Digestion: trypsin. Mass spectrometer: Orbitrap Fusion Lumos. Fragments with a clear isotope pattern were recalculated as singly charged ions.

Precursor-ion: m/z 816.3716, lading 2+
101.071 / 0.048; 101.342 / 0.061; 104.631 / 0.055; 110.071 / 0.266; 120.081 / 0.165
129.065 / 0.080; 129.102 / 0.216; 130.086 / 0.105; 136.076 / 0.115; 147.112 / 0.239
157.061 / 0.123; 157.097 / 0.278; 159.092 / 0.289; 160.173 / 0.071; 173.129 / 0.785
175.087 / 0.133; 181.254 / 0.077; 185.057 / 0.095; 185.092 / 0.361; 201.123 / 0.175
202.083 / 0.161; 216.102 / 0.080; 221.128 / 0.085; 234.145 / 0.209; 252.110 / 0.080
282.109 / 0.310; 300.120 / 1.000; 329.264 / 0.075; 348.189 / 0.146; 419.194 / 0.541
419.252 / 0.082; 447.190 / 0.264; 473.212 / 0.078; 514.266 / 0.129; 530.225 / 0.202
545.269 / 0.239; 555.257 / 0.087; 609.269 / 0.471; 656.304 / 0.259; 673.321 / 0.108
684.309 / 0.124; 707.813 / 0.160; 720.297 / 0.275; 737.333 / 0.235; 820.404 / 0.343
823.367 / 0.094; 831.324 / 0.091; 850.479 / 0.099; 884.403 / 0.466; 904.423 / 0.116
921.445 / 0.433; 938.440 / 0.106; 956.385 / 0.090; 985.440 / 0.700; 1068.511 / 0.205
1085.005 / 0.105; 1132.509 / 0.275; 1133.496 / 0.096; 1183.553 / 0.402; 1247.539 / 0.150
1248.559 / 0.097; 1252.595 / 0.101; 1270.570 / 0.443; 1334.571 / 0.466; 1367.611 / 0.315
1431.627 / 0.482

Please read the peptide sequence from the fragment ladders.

Precursor m/z = 816.3716, charge = 2+, neutral mass = 1630.729 Da.

y ions: C-terminus first, starting mass water plus a proton (19.018):
y1 147.112: +128.094 = K
y2 234.145: +87.033 = S
y3 348.189: +114.044 = N
y5 609.269: +261.080 = a mass that would fit M(+15.99) + N
y6 737.333: +128.064 = Q
y7 884.403: +147.070 = F
y8 985.440: +101.037 = T
y9 1132.509: +147.069 = F
y10 1247.539: +115.030 = D
y11 1334.571: +87.032 = S
y12 1431.627: +97.056 = P
Mass difference, last y ion to MH+: 200.11 = a mass that would fit L/I + S, or T + V

Combined: (200.11 Da)PSDFTFQ(261.080 Da)NSK. These steps give only the mass of each gap.

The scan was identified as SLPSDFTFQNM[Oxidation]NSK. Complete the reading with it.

SL weighs 200.116, for the gap of 200.11.
NM[Oxidation] weighs 261.078, for the gap of 261.080.
The peptide's calculated mass is 1630.730 Da.

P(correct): 99%
Assignments: Q immonium 101.071, F immonium 120.081, y1-18 129.102, y1-17 130.086, y1 147.112, a2 173.129, b2 201.123, y2 234.145, PSD-18 internal 282.109, PSD internal 300.120, y3 348.189, PSDF internal 447.190, y5-64 545.269, y5 609.269, y12-17^2 707.813, y6-17 720.297, y6 737.333, y7 884.403, y8-64 921.445, y8 985.440, y9-64 1068.511, y9 1132.509, y10 1247.539, y11-64 1270.570, y11 1334.571, y12 1431.627